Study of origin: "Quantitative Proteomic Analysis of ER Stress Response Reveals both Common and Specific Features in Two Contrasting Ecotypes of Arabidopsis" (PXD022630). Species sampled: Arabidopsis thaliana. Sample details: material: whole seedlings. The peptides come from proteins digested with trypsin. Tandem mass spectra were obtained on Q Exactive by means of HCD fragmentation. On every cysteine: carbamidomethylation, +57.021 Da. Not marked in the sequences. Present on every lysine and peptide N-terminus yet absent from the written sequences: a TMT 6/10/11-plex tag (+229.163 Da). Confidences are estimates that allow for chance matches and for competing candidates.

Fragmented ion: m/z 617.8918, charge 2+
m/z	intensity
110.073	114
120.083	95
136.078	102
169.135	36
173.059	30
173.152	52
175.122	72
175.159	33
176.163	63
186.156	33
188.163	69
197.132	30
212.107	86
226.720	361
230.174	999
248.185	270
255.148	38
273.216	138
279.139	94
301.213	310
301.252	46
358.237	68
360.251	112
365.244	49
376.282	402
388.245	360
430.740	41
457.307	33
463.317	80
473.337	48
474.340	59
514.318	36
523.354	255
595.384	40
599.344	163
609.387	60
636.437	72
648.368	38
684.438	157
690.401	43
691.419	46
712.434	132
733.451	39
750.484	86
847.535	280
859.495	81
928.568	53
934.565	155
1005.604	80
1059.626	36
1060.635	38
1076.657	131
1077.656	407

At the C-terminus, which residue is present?
That is lysine (K).

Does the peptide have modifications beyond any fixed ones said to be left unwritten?
No, none to report.

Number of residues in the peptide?
Residue count: 7.

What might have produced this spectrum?
ASPNIFK
Conf.: 99%

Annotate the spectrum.
| m/z | ion |
|---|---|
| 120.083 | imm(F) |
| 212.107 | internal PN |
| 230.174 | cleaved tag |
| 273.216 | a1 |
| 301.213 | b1 |
| 360.251 | a2 |
| 376.282 | y1 |
| 388.245 | b2 |
| 457.307 | a3 |
| 523.354 | y2 |
| 599.344 | b4 |
| 609.387 | parent-17^2+ |
| 636.437 | y3 |
| 684.438 | a5 |
| 712.434 | b5 |
| 733.451 | y4-17 |
| 750.484 | y4 |
| 847.535 | y5 |
| 859.495 | b6 |
| 934.565 | y6 |

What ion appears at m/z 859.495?
At m/z 859.495: b6, corresponding to the first 6 residues (ASPNIF), charge 1+.

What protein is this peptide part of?
UDP-glycosyltransferase 71B7 (UGT71B7, Q9LSY5), residues 314 to 320 (not unique: other genes encoding it, 2).

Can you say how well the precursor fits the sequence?
Compared with the calculated m/z (617.8816), the error amounts to +16.5 ppm.

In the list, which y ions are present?
y1, y2, y3, y4, y5 and y6.